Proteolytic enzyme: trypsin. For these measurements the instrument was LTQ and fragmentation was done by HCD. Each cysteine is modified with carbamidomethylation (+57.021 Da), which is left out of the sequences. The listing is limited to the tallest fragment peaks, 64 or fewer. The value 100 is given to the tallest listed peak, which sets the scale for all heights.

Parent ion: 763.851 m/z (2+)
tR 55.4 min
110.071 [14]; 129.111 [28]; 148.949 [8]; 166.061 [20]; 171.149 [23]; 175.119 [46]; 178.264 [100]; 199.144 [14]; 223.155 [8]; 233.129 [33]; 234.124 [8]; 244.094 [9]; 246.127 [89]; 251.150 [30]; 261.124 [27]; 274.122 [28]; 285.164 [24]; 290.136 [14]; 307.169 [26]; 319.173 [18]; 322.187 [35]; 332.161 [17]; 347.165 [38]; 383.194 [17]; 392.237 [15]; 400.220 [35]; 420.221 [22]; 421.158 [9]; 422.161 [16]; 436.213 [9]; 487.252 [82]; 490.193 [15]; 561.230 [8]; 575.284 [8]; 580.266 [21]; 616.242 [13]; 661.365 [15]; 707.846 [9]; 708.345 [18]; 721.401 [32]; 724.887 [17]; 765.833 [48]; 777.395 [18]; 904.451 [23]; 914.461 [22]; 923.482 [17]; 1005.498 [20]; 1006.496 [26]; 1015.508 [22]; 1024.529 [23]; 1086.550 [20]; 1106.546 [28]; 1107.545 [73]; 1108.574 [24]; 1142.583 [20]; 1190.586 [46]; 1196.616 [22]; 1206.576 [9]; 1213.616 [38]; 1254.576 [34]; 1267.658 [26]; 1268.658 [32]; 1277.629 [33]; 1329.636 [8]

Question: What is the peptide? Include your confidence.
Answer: CIM[Oxidation]TTQDQLTGSR (99%)

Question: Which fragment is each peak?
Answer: y1 175.12, y3 319.17, y4 420.22, y6 661.37, y8 904.45, y9 1005.50, y10 1106.55, b2 274.12, b3 421.16, a2 246.13

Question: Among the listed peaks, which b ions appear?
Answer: b2 and b3.

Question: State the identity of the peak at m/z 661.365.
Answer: At m/z 661.365: y6, corresponding to the last 6 residues (QLTGSR), charge 1+.

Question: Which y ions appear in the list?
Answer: y1, y3, y4, y6, y8, y9 and y10.

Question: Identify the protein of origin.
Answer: Hypothetical conserved protein (RHE_CH01396, Q2KAD7), residues 212 to 224.